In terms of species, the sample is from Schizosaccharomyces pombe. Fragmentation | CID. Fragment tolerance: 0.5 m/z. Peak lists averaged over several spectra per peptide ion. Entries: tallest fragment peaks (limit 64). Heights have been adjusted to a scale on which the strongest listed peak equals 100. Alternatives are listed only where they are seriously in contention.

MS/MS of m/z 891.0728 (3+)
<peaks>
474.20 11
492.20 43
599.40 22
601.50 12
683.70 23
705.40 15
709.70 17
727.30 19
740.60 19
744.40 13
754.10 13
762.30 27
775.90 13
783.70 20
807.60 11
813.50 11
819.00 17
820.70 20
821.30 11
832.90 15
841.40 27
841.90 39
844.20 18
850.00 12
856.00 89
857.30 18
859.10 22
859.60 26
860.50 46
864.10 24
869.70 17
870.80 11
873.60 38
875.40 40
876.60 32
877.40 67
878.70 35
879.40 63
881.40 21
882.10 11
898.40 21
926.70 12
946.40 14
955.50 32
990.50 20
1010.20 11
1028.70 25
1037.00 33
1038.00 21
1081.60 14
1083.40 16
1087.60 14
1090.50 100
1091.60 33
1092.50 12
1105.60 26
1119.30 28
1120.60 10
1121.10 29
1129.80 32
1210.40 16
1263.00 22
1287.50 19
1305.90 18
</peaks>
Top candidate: LDLAGEYLDDSIM(+15.99)NDLGDNVGSNSK
Confidence: 99%
Chemical formula: C110H175N29O46S; Monoisotopic mass: 2670.1967 Da; Intensity explained: 40%
Interpreted peaks:
1090.50  b20++
877.40  y9
492.20  y5
875.40  b8
1037.00  y19++
955.50  y18++
1129.80  y21++
1119.30  b21++
841.40  y16++ or b15++
762.30  b7
1105.60  y11 or b10
683.70  y13++
599.40  b6
1263.00  b24++
990.50  y10 or b9
740.60  y14++
705.40  y7
1087.60  y11-H2O or b10-H2O
1081.60  b20-H2O++
744.40  b7-H2O
926.70  b17++
474.20  y5-H2O